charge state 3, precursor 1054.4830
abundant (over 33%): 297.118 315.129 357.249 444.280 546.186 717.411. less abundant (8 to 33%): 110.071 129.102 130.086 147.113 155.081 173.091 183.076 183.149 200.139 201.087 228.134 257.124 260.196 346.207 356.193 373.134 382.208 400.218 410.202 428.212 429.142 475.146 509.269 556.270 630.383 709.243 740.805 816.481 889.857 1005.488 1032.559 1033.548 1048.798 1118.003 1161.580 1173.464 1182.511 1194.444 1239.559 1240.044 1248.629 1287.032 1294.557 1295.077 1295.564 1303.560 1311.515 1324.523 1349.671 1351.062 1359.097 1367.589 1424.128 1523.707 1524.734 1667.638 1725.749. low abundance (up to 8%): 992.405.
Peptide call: EANLQQNEEKN(deam)HSDSSTSESEVSSVSPLK
Confidence in the match: 80%
Alternatives: EANLQQN(deam)EEKNHSDSSTSESEVSSVSPLK (20%)
The fragments leave the site open.
Taxon: Homo sapiens
Measured neutral mass: 3160.427 Da
Peak identities, taking the likeliest candidate:
- 110.071: H immonium
- 129.102: y1-H2O
- 130.086: y1-NH3
- 147.113: y1
- 173.091: a2
- 183.076: b2-H2O
- 200.139: internal NL-CO
- 201.087: b2
- 228.134: internal NL
- 257.124: internal QQ
- 260.196: y2
- 297.118: b3-H2O
- 315.129: b3
- 356.193: internal NLQ
- 357.249: y3
- 373.134: internal NEE
- 400.218: a4
- 410.202: b4-H2O
- 428.212: b4
- 444.280: y4
- 556.270: b5
- 630.383: y6
- 717.411: y7
- 816.481: y8
- 992.405: b18-NH3++
- 1032.559: y10
- 1048.798: p-NH3+++
- 1118.003: y21++
- 1239.559: y23++
- 1248.629: y12
- 1295.077: y24-NH3++
- 1349.671: y13
- 1351.062: b25-NH3++
- 1359.097: y25-NH3++

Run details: Derived from Homo sapiens. Conditions of this sample: clinical group: histologically normal; time: adult; material: B cells; extract: basic reversed-phase peptide fractionation; method: basic reversed-phase fractionation, LTQ Orbitrap Elite; fraction: 17. Protease for the digest: trypsin. The method of fragmentation was HCD.